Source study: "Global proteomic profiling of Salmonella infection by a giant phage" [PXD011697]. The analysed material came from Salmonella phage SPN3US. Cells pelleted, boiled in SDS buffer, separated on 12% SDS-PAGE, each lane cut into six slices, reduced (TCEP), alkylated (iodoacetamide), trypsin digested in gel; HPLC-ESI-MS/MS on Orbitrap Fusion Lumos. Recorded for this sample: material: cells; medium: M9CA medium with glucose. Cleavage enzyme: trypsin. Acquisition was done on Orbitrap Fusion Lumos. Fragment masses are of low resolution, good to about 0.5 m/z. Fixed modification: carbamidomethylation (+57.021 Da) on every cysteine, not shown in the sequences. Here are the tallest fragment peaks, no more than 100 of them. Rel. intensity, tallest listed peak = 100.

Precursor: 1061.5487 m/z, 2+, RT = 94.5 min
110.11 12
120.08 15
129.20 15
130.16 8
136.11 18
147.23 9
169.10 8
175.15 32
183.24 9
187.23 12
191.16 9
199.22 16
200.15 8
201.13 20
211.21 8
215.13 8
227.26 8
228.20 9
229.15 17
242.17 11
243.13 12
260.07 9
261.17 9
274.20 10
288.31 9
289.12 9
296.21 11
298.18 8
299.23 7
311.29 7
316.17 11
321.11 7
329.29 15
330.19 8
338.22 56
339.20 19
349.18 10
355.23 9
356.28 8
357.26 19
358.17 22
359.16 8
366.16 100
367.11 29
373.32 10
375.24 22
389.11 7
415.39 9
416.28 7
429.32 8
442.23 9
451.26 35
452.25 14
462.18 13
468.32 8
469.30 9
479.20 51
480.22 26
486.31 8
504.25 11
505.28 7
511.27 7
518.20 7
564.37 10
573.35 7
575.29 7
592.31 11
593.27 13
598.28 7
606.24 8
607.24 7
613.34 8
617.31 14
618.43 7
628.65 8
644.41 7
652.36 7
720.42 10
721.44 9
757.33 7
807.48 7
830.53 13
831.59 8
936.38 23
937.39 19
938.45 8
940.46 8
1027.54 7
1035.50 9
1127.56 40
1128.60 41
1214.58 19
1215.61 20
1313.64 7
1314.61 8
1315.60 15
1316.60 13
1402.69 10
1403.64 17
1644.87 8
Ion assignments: 175.15 is y1 | 274.20 is y2 | 375.24 is y3 | 504.25 is y4 | 617.31 is y5 | 830.53 is y7 | 1127.56 is y10 | 1214.58 is y11 | 1315.60 is y12 | 1402.69 is y13 | 366.16 is b2 | 479.20 is b3 | 592.31 is b4 | 720.42 is b5 | 807.48 is b6 | 357.26 is y3-H2O | 358.17 is y3-NH3 | 486.31 is y4-H2O | 575.29 is b4-NH3 | 191.16 is a1 | 338.22 is a2 | 451.26 is a3 | 564.37 is y10++ or a4 | 120.08 is imm F | 359.16 is y3-NH3 13C | 367.11 is b2 13C | 618.43 is y5 13C | 831.59 is y7 13C | 1316.60 is y12 13C
Candidate: W(diox)FILQSTSPAENVLETVR, probability 85%
Modified residues: dioxidation on W1
Elemental formula: C95H148N24O31
Precursor error: +4.1 ppm
Matched intensity: 44%
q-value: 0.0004
Observed mass: 2121.083 Da